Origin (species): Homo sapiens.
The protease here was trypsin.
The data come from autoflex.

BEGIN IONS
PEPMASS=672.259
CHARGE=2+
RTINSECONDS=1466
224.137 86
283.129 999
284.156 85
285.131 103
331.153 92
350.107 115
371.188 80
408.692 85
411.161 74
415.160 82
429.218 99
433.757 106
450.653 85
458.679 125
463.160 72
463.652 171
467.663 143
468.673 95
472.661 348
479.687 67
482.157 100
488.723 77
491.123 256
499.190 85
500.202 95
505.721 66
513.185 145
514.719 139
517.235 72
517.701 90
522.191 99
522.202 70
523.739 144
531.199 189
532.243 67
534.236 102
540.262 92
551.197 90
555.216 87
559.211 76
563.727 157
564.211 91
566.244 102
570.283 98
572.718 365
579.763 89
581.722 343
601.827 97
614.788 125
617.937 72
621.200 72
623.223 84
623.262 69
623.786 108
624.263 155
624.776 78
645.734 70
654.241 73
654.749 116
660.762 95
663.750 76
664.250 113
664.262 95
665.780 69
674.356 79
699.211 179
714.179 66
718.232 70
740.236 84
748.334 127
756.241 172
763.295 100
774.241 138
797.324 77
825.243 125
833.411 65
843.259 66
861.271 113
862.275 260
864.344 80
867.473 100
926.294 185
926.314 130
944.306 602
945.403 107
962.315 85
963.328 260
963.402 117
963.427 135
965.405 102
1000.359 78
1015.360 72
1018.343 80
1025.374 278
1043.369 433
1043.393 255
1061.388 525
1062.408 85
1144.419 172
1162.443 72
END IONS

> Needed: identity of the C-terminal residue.
Tyrosine, i.e. Y.

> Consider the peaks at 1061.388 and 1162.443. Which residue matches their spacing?
The gap comes to 101.055. The residue that fits is threonine (T), residue mass 101.048.

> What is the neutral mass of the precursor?
Multiplying (m/z − 1.00728) by 2 gives a neutral mass of 1342.503 Da.

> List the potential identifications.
{"EGHS(ph)PEGSTVTY": "99%"}

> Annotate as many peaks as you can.
m/z 283.13: y2
m/z 944.31: b9-H2O
m/z 1061.39: b10
m/z 572.72: b11-H2O^2
m/z 472.66: b9-H2O^2
m/z 581.72: b11^2
m/z 491.12: b4
m/z 1043.39: b10-H2O
m/z 531.20: b10^2
m/z 699.21: b6-H2O
m/z 756.24: b7-H2O
m/z 1144.42: b11-H2O
m/z 774.24: b7
m/z 963.43: b10-H3PO4
m/z 350.11: b6-H2O^2
m/z 664.25: p-NH3^2 iso1
m/z 861.27: b8
m/z 763.30: b8-H3PO4
m/z 522.19: b10-H2O^2
m/z 570.28: y5
m/z 962.32: b9
m/z 864.34: b9-H3PO4
m/z 663.75: p-NH3^2
m/z 1162.44: b11
m/z 623.26: p-H3PO4^2
m/z 843.26: b8-H2O